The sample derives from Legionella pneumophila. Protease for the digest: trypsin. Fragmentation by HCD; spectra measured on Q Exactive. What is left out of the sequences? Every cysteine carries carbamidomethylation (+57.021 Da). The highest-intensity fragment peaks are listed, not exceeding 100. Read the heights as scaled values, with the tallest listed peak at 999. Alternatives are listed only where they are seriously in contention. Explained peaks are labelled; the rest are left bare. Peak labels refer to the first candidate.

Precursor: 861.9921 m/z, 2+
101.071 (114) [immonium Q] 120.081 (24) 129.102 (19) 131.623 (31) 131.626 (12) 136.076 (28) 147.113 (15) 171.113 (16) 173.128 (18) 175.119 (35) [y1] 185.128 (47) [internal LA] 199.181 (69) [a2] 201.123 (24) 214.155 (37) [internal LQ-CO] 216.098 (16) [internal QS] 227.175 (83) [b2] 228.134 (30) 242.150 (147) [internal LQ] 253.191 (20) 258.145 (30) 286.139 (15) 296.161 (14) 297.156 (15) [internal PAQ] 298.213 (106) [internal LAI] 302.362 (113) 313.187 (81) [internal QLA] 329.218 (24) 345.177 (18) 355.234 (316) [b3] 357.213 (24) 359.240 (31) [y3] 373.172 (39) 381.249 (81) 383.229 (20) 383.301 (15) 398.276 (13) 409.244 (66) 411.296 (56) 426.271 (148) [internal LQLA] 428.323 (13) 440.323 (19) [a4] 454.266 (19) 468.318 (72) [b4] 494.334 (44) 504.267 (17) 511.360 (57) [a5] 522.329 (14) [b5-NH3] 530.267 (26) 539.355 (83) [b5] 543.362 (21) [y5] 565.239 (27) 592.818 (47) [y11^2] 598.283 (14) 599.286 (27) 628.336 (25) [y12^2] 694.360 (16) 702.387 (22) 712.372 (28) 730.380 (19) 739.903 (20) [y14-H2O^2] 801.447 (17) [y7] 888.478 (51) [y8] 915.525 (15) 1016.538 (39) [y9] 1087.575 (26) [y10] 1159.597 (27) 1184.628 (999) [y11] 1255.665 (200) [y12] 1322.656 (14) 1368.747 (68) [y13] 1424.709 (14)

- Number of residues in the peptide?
  A total of 16 residues.

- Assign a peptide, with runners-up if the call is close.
  1. LLQLAPAQSEEALAIR | near certain